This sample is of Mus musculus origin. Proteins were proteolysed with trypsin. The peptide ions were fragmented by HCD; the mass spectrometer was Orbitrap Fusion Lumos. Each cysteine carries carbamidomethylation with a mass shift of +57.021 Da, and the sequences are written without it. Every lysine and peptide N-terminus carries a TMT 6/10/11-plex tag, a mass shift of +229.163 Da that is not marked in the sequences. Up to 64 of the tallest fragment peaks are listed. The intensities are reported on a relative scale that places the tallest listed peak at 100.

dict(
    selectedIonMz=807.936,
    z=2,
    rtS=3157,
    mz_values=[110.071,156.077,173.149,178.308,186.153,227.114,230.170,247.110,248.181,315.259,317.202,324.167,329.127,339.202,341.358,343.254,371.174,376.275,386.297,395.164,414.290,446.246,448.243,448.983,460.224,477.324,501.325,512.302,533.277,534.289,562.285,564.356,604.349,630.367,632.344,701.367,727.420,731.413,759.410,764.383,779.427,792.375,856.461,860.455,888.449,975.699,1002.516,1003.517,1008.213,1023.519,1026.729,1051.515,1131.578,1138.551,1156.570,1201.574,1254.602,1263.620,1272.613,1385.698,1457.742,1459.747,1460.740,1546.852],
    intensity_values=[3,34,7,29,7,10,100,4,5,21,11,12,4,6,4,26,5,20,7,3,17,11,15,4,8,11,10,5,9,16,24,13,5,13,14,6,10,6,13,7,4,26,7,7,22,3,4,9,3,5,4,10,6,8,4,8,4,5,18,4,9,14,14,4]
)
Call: IASEEEYSTK (firm, 99%)
Formula: C65[13C]8H117N13[15N]2O25
Bonds covered: 9 of 9
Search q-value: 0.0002
Source protein: Isoform 2 of Tropomyosin beta chain (Tpm2, P58774-2)
Order not shown by the fragments: none
What each peak is: whole tag = 230.170 | b_1 = 343.254 | b_6 = 888.449 | a_1 = 315.259 | y_1 = 376.275 | y_9 = 1272.613 | b_2 = 414.290 | b_5 = 759.410 | y_3 = 564.356 | b_4 = 630.367 | y_2 = 477.324 | y_4 = 727.420 | b_3 = 501.325 | b_7 = 1051.515 | y_8 = 1201.574 | b_8 = 1138.551 | y_5 = 856.461 | a_2 = 386.297 | a_6 = 860.455 | a_5 = 731.413 | a_7 = 1023.519 | y_9-H2O = 1254.602